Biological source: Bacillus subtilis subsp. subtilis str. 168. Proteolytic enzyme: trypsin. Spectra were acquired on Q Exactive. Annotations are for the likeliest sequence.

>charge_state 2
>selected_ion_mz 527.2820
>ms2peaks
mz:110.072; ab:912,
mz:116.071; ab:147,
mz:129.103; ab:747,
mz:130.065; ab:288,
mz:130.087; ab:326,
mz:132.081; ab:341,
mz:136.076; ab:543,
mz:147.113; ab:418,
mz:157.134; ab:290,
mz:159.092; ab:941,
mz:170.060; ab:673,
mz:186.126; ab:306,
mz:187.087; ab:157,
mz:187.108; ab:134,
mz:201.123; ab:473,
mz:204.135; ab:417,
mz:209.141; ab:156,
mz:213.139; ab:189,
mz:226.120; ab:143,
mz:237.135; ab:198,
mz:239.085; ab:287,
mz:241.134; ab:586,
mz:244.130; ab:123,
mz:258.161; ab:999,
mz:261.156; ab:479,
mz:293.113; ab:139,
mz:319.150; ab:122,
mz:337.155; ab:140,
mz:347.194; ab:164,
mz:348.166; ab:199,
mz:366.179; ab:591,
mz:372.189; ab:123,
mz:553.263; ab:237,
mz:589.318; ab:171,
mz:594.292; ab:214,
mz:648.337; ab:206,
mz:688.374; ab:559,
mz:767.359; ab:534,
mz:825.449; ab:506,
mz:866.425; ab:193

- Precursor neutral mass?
  1052.549 Da, i.e. (m/z − 1.00728) × 2.

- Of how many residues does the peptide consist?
  Residue count: 9.

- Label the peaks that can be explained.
  immonium H = 110.072; y_1-H2O = 129.103; y_1-NH3 = 130.087; y_1 = 147.113; y_2-H2O = 186.126; y_2-NH3 = 187.108; a_2 = 201.123; y_2 = 204.135; y_3 = 347.194; b_3-H2O = 348.166; b_3 = 366.179; y_5 = 589.318; b_5 = 594.292; y_7 = 825.449

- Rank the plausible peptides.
  DLHVEIE(me)GK (prob. 0.90)

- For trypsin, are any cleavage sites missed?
  Zero.